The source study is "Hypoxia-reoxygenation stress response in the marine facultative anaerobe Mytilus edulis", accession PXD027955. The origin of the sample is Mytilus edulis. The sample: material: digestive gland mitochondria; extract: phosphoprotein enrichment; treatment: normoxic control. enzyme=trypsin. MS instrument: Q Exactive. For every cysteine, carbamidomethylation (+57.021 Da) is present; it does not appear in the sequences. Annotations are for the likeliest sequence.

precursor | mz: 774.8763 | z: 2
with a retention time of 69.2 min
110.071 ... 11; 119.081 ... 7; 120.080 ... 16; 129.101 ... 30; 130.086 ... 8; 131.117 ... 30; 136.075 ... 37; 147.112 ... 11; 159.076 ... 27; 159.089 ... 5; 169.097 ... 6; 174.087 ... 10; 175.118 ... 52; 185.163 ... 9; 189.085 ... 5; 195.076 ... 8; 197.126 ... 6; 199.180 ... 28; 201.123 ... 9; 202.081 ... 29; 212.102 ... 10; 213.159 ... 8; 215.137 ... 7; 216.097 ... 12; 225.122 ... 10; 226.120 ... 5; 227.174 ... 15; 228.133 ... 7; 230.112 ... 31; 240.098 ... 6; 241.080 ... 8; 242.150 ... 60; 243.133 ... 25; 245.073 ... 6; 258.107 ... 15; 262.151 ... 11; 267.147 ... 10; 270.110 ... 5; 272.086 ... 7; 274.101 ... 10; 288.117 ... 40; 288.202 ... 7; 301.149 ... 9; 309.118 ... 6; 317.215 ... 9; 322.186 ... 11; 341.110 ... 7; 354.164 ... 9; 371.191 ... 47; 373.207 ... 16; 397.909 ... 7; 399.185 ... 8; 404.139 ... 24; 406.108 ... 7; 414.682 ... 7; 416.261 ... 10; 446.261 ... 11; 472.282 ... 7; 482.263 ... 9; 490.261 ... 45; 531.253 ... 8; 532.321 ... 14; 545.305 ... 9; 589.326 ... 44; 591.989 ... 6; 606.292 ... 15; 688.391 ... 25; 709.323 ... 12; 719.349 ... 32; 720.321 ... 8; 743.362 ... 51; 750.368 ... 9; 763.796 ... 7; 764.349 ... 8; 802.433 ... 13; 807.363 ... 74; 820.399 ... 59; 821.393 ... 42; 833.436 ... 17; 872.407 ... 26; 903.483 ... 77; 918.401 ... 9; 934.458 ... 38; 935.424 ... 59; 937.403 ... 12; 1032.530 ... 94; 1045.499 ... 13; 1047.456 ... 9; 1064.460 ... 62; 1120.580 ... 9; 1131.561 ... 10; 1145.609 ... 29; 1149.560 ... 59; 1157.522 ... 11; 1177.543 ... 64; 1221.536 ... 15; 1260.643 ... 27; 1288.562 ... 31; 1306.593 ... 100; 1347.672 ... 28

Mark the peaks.
175.118 is y1+ +R | 490.261 is y4+ +SVE | 589.326 is y5+ +V | 688.391 is y6+ +V | 802.433 is y7+ +N | 903.483 is y8+ +T | 1032.530 is y9+ +E | 1145.609 is y10+ +L | 1260.643 is y11+ +D | 1347.672 is y12+ +S | 202.081 is b2+ +NS | 404.139 is b4+ +SD | 272.086 is b3-NH3+ | 174.087 is a2+

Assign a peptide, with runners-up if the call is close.
NSSDLETNVVSVER, almost certain
Likely also present: TGELSQTNICEGLK/2 at m/z 775.38, with 147.112 is y1+ | 159.076 is b2+ | 288.117 is b3+ | 317.215 is y3+ | 446.261 is y4+ | 606.292 is y5+ | 934.458 is y8+